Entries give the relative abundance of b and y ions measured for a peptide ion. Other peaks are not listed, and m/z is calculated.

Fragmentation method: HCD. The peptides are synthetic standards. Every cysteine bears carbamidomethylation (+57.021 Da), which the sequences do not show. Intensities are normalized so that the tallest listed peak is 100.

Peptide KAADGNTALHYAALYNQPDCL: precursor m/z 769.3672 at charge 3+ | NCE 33
132.102 <5%>[y1]  200.139 <4%>[b2]  271.176 <3%>[b3]  292.133 <74%>[y2]  386.203 <12%>[b4]
407.159 <11%>[y3]  490.251 <34%>[b10^2]  504.212 <82%>[y4]  571.783 <27%>[b11^2]  607.302 <55%>[b12^2]
632.271 <2%>[y5]  642.820 <100%>[b13^2]  658.315 <2%>[b7]  699.362 <47%>[b14^2]  729.353 <5%>[b8]
780.894 <17%>[b15^2]  837.915 <16%>[b16^2]  842.437 <14%>[b9]  901.945 <12%>[b17^2]  979.496 <8%>[b10]
1007.984 <1%>[b19^2]  1142.559 <4%>[b11]  1213.596 <4%>[b12]  1284.633 <3%>[b13]  1397.717 <2%>[b14]

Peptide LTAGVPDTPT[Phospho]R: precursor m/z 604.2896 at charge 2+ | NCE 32
175.119 <20%>[y1]  215.139 <28%>[b2]  343.198 <36%>[b4]  383.660 <8%>[y6^2]  442.266 <15%>[b5]
554.233 <21%>[y4]  766.313 <100%>[y6]  922.403 <11%>[y8]  993.440 <18%>[y9]

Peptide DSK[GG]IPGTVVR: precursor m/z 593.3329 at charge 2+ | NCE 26
175.119 <1%>[y1]  445.204 <14%>[b3]  492.303 <7%>[y8^2]  531.325 <2%>[y5]  535.819 <4%>[y9^2]
558.288 <28%>[b4]  628.378 <100%>[y6]  741.462 <16%>[y7]

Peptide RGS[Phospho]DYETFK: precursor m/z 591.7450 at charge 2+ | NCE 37
147.113 <100%>[y1]  214.130 <18%>[b2]  294.181 <67%>[y2]  395.229 <29%>[y3]  496.155 <25%>[b4]
524.271 <4%>[y4]  659.219 <32%>[b5]  687.335 <12%>[y5]  788.261 <43%>[b6]  802.362 <3%>[y6]
889.309 <7%>[b7]  1036.377 <3%>[b8]

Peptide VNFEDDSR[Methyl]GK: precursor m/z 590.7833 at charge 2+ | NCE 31
147.113 <1%>[y1]  204.134 <3%>[y2]  214.119 <83%>[b2]  346.172 <3%>[y6^2]  361.187 <16%>[b3]
374.251 <2%>[y3]  410.693 <7%>[y7^2]  461.283 <36%>[y4]  484.228 <78%>[y8^2]  489.220 <6%>[b8^2]
490.230 <3%>[b4]  541.249 <75%>[y9^2]  576.310 <26%>[y5]  605.257 <1%>[b5]  691.337 <72%>[y6]
820.380 <77%>[y7]  967.448 <100%>[y8]  977.432 <2%>[b8]  1081.491 <15%>[y9]

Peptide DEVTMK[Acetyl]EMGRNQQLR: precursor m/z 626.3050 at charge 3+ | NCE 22
245.077 <31%>[b2]  344.145 <9%>[b3]  436.246 <3%>[y7^2]  445.193 <4%>[b4]  501.767 <2%>[y8^2]
566.288 <7%>[y9^2]  651.341 <16%>[y10^2]  716.861 <26%>[y11^2]  767.385 <100%>[y12^2]  816.919 <55%>[y13^2]

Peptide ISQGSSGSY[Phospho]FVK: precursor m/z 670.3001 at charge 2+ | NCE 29
147.113 <15%>[y1]  201.123 <11%>[b2]  246.181 <5%>[y2]  386.203 <5%>[b4]  393.250 <6%>[y3]
434.186 <5%>[y7^2]  473.235 <1%>[b5]  477.702 <2%>[y8^2]  570.242 <17%>[y10^2]  613.758 <24%>[y11^2]
636.279 <7%>[y4]  723.311 <10%>[y5]  780.333 <37%>[y6]  867.365 <37%>[y7]  954.397 <31%>[y8]
1011.418 <100%>[y9]  1139.477 <2%>[y10]  1226.509 <21%>[y11]

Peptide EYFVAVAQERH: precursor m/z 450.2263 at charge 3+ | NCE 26
156.077 <28%>[y1]  285.143 <4%>[y4^2]  293.113 <6%>[b2]  312.178 <6%>[y2]  320.662 <29%>[y5^2]
370.196 <29%>[y6^2]  405.714 <100%>[y7^2]  441.220 <12%>[y3]  455.249 <49%>[y8^2]  528.783 <21%>[y9^2]
569.279 <21%>[y4]  610.315 <2%>[y10^2]  640.316 <62%>[y5]  739.385 <16%>[y6]  810.422 <25%>[y7]
909.490 <1%>[y8]

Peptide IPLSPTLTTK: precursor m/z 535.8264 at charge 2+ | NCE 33
147.113 <9%>[y1]  211.144 <48%>[b2]  248.160 <6%>[y2]  324.228 <3%>[b3]  330.700 <3%>[y6^2]
349.208 <11%>[y3]  374.216 <1%>[y7^2]  411.260 <4%>[b4]  462.292 <4%>[y4]  479.284 <72%>[y9^2]
563.340 <4%>[y5]  609.361 <4%>[b6]  660.393 <51%>[y6]  747.425 <100%>[y7]  860.509 <50%>[y8]
957.562 <25%>[y9]